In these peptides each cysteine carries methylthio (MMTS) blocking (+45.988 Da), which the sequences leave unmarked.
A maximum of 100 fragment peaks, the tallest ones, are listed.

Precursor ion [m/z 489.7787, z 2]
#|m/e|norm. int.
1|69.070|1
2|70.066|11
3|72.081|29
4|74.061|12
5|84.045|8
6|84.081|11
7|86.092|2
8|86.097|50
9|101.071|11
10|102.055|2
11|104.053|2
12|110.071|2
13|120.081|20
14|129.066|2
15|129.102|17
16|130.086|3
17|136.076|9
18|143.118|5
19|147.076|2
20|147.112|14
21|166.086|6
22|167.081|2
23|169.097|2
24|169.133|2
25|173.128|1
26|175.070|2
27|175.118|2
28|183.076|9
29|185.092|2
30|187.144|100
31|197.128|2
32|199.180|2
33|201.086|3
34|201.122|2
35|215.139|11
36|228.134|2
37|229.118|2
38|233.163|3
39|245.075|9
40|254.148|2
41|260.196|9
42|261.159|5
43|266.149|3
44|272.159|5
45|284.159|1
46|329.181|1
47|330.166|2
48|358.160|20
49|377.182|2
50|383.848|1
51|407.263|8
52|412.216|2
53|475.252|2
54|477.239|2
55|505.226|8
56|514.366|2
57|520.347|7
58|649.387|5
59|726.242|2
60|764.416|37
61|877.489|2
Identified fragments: 74.061 a1, 84.045 Imm-E-18, 84.081 Imm-K-17, 86.097 Imm-L/I, 102.055 Imm-E, 120.081 Imm-F, 129.102 y1-18, 130.086 y1-17, 147.112 y1, 187.144 a2, 197.128 b2-18, 201.122 int LD-28, 215.139 b2, 229.118 int LD, 233.163 int LF-28, 245.075 int DE, 260.196 y2, 261.159 int LF, 330.166 b3, 358.160 int LDE, 407.263 y3, 505.226 int DELF, 520.347 y4, 649.387 y5, 764.416 y6
Proposed sequence: TLDELFLK
ID confidence: 99%
Monoisotopic mass: 977.5433 Da
Matched intensity: 73%
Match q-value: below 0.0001
Source protein: DNA polymerase alpha subunit B (POL12, P38121)
Organism: Saccharomyces cerevisiae

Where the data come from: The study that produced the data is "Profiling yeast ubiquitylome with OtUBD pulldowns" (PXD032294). organism=Saccharomyces cerevisiae. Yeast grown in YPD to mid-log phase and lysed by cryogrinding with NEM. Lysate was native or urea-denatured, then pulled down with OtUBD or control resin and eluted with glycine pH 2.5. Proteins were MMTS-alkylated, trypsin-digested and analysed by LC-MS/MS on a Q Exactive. Sample conditions: material: whole cell lysate, affinity pulldown eluate; medium: YPD; time: mid-exponential phase. Enzyme: trypsin. Acquired on Q Exactive.